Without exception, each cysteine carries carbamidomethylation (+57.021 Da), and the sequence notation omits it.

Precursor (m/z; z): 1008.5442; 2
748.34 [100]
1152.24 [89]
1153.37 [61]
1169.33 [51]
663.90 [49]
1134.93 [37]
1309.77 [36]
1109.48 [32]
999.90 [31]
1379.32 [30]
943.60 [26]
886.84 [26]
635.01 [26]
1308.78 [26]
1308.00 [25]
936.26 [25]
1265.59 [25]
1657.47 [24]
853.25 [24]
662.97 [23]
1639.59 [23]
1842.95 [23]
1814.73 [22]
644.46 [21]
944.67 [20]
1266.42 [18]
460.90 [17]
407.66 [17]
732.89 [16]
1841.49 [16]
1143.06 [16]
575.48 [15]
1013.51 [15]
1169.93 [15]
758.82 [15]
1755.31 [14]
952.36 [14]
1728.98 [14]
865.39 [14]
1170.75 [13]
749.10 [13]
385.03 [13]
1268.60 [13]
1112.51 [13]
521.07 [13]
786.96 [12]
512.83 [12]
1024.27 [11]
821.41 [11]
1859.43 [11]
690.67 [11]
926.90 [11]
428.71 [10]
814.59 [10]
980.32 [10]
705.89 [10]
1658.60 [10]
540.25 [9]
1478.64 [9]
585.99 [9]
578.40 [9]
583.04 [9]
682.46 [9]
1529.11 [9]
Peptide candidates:
1. IMFEVAGVPEEVAREALR (prob. 99%)
Modifications: none; Chemical formula: C89H146N24O27S; Calculated monoisotopic mass: 2015.0510 Da; Mass error: +11.3 ppm; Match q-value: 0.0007; From protein: Large ribosomal subunit protein uL16 (rplP, A0A2T5IP78); Residues: 102-119; Organism: Trichococcus patagoniensis; Observed mass: 2015.074 Da; Stretches of unproven order: M2-E4, V5-G7, P9-E10, V12-A13, R14-A16, L17-R18
Identified fragments:
mz,ion
521.07,b4
635.01,y11^2
644.46,y5
748.34,b7
814.59,y7
943.60,y8
944.67,y8 iso1
952.36,y17^2
999.90,precursor-H2O^2
1169.33,y10
1268.60,y11
1308.78,y12-NH3
1728.98,b16

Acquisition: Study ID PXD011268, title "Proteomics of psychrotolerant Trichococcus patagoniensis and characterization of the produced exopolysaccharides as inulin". The specimen is from Trichococcus patagoniensis. Conditions of this sample: strain: DSM 18806T; material: cells; treatment: growth at 0 °C; extract: French press lysate, in-gel tryptic digest; fraction: gel slice d. For digestion, trypsin was used. MS instrument: LTQ Orbitrap | fragmentation: CID. Fragment masses are of low resolution, good to about 0.5 m/z.